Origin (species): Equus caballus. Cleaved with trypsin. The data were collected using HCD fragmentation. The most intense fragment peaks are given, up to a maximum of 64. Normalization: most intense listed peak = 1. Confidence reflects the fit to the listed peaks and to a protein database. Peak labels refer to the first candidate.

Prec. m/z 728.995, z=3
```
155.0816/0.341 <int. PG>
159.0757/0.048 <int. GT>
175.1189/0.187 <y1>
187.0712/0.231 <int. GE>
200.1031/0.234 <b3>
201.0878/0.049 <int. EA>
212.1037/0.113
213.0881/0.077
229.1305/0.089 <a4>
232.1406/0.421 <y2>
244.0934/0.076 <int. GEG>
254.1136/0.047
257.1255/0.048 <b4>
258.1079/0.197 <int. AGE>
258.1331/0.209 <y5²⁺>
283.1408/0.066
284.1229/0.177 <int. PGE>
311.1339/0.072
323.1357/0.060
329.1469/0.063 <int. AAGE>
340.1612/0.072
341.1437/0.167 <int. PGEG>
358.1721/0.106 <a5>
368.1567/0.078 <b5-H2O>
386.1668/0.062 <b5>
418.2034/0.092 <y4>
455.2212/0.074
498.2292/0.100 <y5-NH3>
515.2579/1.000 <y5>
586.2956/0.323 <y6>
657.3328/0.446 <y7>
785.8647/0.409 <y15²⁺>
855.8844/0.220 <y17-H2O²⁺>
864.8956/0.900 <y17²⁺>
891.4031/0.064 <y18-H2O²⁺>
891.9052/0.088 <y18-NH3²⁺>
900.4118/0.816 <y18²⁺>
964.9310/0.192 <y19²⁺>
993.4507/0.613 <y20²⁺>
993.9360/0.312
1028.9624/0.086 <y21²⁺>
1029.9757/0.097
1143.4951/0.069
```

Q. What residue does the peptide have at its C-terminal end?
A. R (arginine).

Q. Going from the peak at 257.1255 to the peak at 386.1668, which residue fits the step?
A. The residue mass of glutamate (E) is 129.0426, which matches the gap of 129.0413.

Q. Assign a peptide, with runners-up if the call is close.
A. GAAGEAGTPRGEESEEAAPGEGR - secure

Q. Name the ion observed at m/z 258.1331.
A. The annotation at m/z 258.1331 is y5²⁺, which stands for the last 5 residues (PGEGR), charge 2+.

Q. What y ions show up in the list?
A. y1, y2, y4, y5, y6, y7, y15, y17, y18, y19, y20 and y21.

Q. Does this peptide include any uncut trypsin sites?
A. Missed after R10; count 1.